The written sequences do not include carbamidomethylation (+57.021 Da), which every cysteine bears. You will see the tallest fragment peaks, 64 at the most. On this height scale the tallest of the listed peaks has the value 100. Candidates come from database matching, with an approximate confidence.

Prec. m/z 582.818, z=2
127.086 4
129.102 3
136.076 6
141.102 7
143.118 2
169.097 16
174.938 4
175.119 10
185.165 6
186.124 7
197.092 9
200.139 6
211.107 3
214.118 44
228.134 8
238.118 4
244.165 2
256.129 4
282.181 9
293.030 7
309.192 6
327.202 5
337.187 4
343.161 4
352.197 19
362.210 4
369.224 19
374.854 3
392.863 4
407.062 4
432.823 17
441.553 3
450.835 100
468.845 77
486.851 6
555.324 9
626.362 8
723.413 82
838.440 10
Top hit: VNLDPASVPPR
Probability correct: 90%
Theoretical neutral mass: 1163.6299 Da
Share of listed intensity explained: 51%
Bond coverage: 7 of 10
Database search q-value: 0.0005
Source protein: Pro-epidermal growth factor (Egf, P07522)
Protein's organism: Rattus norvegicus
Measured neutral mass: 1163.621 Da
Assigned peaks: 141.102 [int(PA-CO)], 169.097 [int(PA)], 175.119 [y1], 186.124 [a2], 197.092 [b2-NH3], 200.139 [int(NL-CO)], 214.118 [b2], 228.134 [int(NL)], 238.118 [int(PAS-H2O)], 256.129 [int(PAS)], 309.192 [b3-H2O], 327.202 [b3], 343.161 [int(NLD)], 352.197 [y3-NH3], 362.210 [y7++], 369.224 [y3], 555.324 [y5], 626.362 [y6], 723.413 [y7], 838.440 [y8]

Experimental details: The sample was obtained from Rattus norvegicus. Recorded for this sample: method: nanoLC-MS/MS, data-dependent acquisition, label-free. Protease: trypsin.